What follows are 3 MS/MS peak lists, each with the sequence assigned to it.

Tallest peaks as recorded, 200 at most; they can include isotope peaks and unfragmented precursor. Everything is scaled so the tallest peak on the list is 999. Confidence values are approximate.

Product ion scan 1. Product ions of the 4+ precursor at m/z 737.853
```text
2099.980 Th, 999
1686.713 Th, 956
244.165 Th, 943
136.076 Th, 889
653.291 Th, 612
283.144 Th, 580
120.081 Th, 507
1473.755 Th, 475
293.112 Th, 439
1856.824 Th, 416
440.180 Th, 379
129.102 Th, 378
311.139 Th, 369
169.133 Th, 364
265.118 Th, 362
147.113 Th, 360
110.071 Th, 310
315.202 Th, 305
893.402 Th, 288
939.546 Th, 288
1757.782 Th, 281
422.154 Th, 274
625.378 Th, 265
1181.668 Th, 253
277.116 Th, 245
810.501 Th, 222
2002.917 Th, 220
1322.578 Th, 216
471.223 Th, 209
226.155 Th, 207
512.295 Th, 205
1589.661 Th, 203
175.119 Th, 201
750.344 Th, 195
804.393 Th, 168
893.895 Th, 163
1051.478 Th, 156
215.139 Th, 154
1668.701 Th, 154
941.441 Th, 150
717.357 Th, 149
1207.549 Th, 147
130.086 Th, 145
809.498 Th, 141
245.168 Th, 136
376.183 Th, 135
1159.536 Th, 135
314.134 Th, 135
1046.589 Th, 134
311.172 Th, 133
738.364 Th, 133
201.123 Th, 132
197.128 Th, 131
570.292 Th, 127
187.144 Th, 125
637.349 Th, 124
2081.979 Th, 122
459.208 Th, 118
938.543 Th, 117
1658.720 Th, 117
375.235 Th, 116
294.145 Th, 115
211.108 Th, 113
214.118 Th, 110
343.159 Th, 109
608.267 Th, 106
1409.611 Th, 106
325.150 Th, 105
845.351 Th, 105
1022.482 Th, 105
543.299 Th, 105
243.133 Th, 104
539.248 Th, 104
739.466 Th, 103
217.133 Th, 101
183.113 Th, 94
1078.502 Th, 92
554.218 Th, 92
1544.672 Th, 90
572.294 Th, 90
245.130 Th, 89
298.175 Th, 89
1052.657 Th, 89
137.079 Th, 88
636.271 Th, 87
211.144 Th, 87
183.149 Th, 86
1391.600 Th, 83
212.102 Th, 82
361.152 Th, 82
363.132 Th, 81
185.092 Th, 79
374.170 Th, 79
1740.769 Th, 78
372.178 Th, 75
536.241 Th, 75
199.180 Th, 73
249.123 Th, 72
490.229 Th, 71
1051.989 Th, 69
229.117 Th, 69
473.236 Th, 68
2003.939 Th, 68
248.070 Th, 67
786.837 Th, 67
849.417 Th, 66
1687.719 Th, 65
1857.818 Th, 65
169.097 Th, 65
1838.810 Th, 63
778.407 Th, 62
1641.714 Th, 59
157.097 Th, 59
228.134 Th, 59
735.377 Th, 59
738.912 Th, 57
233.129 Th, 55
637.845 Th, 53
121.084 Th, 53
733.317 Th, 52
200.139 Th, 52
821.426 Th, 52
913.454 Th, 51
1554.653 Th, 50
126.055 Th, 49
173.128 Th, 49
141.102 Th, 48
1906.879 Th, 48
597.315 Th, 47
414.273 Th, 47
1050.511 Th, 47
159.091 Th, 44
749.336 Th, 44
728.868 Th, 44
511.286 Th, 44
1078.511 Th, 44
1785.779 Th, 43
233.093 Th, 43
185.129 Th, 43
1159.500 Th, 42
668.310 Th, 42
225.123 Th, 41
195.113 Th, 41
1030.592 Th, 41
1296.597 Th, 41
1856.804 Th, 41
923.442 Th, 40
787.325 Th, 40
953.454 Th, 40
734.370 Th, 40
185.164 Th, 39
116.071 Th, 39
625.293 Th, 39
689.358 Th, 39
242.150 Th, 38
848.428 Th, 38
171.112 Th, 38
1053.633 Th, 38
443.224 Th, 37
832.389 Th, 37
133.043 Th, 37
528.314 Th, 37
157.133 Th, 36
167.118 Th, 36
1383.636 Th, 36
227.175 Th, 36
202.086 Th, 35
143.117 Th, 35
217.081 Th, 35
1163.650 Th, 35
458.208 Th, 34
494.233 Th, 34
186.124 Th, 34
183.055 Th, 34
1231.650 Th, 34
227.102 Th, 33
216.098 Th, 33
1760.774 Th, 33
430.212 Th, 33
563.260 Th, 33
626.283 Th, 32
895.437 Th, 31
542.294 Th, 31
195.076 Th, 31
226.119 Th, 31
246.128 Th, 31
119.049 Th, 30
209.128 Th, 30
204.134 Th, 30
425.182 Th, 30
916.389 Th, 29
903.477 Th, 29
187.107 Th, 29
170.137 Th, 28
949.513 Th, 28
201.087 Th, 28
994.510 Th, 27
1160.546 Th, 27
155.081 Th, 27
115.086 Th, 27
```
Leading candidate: YFEVNPVPPFEVFSHHEDSYNVAPK
ID confidence: 99%
Lower-ranked matches: -
Calculated monoisotopic mass: 2947.3817 Da | Explained intensity: 40% | Backbone bonds with an ion: 17 of 24
Annotation: 2099.980 y18, 244.165 y2, 136.076 immonium Y, 653.291 b5, 283.144 a2, 120.081 immonium F, 440.180 b3, 129.102 y1-H2O, 311.139 b2, 147.113 y1, 110.071 immonium H, 315.202 y3, 2002.917 y17, 471.223 internal PPFE, 226.155 y2-H2O, 750.344 b6, 717.357 internal PPFEVF, 130.086 y1-NH3, 245.168 y2 iso1, 376.183 internal FEV, 1159.536 y10, 311.172 internal VNP, 570.292 internal PPFEV, 2081.979 y18-H2O, 343.159 internal EVN, 325.150 internal EVN-H2O, 1022.482 y9, 539.248 b4, 298.175 y3-NH3, 137.079 immonium Y iso1, 636.271 b5-NH3, 374.170 internal PFE, 490.229 internal FEVN, 473.236 internal PFEV, 849.417 b7, 778.407 y7, 121.084 immonium F iso1, 733.317 b6-NH3, 414.273 y4, 511.286 y5-NH3, 668.310 y17+++, 1296.597 y11, 625.293 a5, 832.389 b7-NH3, 528.314 y5, 1383.636 y12, 895.437 b15++, 1160.546 y10 iso1

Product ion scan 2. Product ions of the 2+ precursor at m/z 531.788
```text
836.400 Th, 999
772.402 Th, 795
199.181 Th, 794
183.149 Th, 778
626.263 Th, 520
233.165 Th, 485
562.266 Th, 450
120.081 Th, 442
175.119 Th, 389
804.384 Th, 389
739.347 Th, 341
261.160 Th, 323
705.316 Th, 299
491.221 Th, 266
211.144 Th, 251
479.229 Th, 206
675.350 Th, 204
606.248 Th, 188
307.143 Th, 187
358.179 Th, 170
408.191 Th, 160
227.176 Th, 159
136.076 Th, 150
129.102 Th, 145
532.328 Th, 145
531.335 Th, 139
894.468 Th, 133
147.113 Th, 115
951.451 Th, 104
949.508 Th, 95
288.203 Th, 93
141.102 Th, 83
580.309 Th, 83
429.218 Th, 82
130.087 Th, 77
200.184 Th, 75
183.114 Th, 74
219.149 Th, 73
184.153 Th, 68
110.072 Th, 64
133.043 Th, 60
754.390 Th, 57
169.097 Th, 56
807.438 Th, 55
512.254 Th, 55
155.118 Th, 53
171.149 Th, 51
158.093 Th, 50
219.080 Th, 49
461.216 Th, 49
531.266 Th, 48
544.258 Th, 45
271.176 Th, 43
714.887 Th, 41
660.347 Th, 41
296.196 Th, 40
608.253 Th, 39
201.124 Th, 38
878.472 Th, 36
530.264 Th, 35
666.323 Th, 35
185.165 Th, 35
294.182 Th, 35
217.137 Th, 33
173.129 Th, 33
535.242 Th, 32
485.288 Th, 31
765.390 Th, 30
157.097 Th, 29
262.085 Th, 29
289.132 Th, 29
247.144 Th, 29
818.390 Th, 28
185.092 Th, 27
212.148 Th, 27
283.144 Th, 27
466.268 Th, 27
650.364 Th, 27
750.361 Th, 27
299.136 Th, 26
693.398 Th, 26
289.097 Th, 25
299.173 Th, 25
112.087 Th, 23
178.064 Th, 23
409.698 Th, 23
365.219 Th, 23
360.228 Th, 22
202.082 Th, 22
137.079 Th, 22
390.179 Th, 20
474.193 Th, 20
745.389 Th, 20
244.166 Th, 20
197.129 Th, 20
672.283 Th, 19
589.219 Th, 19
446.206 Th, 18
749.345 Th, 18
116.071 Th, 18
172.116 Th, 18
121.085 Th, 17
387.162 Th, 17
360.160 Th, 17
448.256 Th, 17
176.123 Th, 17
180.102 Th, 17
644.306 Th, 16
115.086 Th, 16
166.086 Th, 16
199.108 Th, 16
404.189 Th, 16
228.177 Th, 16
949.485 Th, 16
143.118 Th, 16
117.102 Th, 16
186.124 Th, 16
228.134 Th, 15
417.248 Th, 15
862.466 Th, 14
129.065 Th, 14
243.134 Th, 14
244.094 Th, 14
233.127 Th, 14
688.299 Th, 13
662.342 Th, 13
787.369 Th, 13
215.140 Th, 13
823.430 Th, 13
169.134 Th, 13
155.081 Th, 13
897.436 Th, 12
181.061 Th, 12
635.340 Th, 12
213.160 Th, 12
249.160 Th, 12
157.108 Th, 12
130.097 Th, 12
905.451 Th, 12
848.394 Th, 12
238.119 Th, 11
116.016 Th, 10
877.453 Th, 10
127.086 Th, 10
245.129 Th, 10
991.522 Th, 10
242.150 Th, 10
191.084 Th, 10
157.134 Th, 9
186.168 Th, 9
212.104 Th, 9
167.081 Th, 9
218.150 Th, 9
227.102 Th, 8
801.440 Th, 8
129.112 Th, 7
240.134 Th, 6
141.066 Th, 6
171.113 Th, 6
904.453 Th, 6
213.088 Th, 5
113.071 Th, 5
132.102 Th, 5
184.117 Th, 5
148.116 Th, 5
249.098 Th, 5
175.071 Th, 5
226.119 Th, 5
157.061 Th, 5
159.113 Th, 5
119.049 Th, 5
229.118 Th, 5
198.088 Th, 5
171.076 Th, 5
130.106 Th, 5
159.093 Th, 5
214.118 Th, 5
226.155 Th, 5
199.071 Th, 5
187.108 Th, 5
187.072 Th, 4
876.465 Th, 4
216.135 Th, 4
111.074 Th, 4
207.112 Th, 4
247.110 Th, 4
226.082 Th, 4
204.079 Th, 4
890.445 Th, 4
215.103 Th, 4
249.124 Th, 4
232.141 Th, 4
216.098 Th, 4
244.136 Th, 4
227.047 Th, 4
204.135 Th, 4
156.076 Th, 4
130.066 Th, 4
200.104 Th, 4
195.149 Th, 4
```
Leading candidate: LLPIM[Oxidation]ATC[Carbamidomethyl]K
ID confidence: 99%
Lower-ranked matches: -
Calculated monoisotopic mass: 1061.5613 Da | Explained intensity: 43% | Backbone bonds with an ion: 8 of 8
Annotation: 836.400 y7, 772.402 y7-CH4SO, 199.181 a2, 626.263 y5, 562.266 y5-CH4SO, 739.347 y6, 479.229 y4, 675.350 y6-CH4SO, 307.143 y2, 358.179 internal PIM[Oxidation], 408.191 y3, 227.176 b2, 129.102 y1-H2O, 147.113 y1, 429.218 internal PIM[Oxidation]A, 130.087 y1-NH3, 200.184 a2 iso1, 133.043 immonium C(cam), 461.216 y4-H2O, 608.253 y5-H2O, 530.264 internal PIM[Oxidation]AT, 289.132 y2-H2O, 818.390 y7-H2O, 409.698 y7-H2O++, 390.179 y3-H2O, 228.177 b2 iso1, 949.485 y8, 148.116 y1 iso1

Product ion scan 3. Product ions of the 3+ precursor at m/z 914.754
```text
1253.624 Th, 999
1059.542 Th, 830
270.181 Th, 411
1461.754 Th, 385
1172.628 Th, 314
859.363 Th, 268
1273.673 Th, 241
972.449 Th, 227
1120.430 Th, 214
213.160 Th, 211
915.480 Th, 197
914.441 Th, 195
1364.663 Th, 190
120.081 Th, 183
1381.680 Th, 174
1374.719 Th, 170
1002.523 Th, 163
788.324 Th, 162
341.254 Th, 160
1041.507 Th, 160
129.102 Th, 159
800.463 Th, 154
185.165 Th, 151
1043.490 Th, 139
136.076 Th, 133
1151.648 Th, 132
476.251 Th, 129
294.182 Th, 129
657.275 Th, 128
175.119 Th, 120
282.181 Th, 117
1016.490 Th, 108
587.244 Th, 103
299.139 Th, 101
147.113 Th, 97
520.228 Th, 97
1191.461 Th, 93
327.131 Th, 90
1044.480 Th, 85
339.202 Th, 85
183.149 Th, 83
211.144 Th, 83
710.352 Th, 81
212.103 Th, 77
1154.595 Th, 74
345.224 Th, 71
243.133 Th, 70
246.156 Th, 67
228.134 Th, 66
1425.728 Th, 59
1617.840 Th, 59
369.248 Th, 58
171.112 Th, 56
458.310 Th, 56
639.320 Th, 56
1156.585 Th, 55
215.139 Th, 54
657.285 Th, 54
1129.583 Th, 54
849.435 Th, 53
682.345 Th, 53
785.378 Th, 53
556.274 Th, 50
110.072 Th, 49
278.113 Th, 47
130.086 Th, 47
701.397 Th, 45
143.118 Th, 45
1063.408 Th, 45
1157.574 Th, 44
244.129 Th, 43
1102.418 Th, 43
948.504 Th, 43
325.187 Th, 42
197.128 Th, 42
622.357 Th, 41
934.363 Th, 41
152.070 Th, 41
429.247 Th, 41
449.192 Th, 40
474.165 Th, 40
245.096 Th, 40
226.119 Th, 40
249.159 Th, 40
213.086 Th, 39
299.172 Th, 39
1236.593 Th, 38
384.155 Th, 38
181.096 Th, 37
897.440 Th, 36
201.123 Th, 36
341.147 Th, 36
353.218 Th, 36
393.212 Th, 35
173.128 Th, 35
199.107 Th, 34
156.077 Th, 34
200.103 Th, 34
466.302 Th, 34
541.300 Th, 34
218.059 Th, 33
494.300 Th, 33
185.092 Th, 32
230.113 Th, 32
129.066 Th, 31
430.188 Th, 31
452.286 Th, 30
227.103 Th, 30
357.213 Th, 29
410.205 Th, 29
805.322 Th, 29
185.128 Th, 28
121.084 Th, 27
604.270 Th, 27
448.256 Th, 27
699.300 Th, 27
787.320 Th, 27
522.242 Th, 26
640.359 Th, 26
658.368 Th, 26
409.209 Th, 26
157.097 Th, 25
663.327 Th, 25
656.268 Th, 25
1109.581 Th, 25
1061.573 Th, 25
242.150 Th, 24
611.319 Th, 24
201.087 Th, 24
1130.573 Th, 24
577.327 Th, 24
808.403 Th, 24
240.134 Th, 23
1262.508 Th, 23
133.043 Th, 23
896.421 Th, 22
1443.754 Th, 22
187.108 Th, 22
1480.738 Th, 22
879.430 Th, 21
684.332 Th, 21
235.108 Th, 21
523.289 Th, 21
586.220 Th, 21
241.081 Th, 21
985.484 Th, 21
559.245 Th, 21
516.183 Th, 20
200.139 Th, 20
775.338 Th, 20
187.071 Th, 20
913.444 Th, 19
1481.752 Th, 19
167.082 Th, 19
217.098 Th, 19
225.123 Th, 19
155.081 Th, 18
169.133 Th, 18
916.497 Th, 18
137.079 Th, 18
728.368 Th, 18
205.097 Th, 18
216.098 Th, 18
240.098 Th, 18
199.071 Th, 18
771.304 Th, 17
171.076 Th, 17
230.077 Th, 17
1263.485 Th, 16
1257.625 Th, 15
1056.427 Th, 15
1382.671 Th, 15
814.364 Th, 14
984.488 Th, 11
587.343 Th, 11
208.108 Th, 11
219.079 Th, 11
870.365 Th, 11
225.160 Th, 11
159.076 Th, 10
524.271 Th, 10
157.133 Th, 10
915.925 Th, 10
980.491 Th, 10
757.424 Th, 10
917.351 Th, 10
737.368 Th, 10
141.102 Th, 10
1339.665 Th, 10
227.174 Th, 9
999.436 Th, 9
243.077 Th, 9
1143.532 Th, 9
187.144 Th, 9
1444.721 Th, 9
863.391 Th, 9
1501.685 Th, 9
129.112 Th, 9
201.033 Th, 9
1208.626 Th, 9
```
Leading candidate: M[Oxidation]PDNLSMEEGAAVQPLAIAMHAC[Carbamidomethyl]NR
ID confidence: 99%
Lower-ranked matches: -
Calculated monoisotopic mass: 2741.2394 Da | Explained intensity: 32% | Backbone bonds with an ion: 20 of 24
Annotation: 1253.624 y11, 859.363 y7, 972.449 y8, 1120.430 b10, 1364.663 y12-NH3, 1381.680 y12, 788.324 y6, 1043.490 y9, 175.119 y1, 282.181 internal PLA, 587.244 b5, 520.228 y4, 1191.461 b11, 327.131 internal PDN, 339.202 internal QPL, 369.248 internal LAIA, 1156.585 y10, 657.285 y5, 110.072 immonium H, 1063.408 b9, 1102.418 b10-H2O, 325.187 internal VQP, 934.363 b8, 449.192 y3, 474.165 b4, 245.096 b2, 299.172 internal AVQ, 1236.593 y11-NH3, 181.096 b2-CH4SO, 200.103 internal GAA, 466.302 internal PLAIA, 430.188 y7++, 805.322 b7, 787.320 b7-H2O, 522.242 y9++, 656.268 b6-H2O, 242.150 internal AAV, 1262.508 b12, 133.043 immonium C(cam), 896.421 y17-NH3++, 1480.738 y13, 1481.752 y13 iso1, 217.098 a2, 771.304 y6-NH3, 1056.427 b10-CH4SO, 870.365 b8-CH4SO, 129.112 immonium R

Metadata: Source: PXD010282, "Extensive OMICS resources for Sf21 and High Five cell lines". Organisms in this study: Spodoptera frugiperda and Trichoplusia ni. The digest was prepared with trypsin. Note that fragments of known charge are reported as if singly charged.